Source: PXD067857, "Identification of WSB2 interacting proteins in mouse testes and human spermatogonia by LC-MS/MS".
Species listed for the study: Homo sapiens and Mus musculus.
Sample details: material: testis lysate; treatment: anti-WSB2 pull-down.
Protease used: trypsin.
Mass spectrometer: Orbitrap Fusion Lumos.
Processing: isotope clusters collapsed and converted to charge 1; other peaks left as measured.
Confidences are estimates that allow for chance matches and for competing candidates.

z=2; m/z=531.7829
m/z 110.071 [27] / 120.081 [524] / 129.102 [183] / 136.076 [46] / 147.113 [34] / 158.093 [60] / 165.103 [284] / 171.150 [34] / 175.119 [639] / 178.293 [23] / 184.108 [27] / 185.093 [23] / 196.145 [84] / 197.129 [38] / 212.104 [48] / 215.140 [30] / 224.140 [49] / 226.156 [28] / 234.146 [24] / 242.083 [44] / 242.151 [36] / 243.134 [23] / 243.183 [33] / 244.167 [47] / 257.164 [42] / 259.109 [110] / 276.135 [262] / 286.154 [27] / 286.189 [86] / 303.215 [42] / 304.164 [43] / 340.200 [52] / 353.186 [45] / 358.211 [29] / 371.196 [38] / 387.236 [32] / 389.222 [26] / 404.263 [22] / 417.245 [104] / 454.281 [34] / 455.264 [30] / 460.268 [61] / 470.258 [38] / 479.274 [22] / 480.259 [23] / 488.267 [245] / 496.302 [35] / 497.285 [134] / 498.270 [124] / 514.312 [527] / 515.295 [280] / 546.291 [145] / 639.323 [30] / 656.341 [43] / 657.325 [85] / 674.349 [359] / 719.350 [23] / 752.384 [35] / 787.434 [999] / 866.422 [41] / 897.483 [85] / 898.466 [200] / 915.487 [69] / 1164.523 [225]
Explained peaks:
  175.119 y1 +R
  304.164 y2 +E
  417.245 y3 +L
  546.291 y4 +E
  674.349 y5 +Q
  787.434 y6 +L
  915.487 y7 +Q
  276.135 b2 +FQ
  389.222 b3 +L
  158.093 y1-NH3
  286.154 y2-H2O
  656.341 y5-H2O
  657.325 y5-NH3
  897.483 y7-H2O
  898.466 y7-NH3
  259.109 b2-NH3
  215.140 int EL-CO
  242.151 int QL
  243.134 int EL
  353.186 int LQE-H2O
  371.196 int LQE
  120.081 immonium F
First choice: FQLQELER
Match confidence: almost certain, 99%
Runners-up: n/a
Elemental formula: C47H75N13O15 | Monoisotopic mass: 1061.5506 Da | Bond coverage: 7 of 7 | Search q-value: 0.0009 | From protein: Reproductive homeobox 8 (Rhox8, Q6VSS7) | Location: 270-277 | Protein's organism: Mus musculus | Observed mass: 1061.551 Da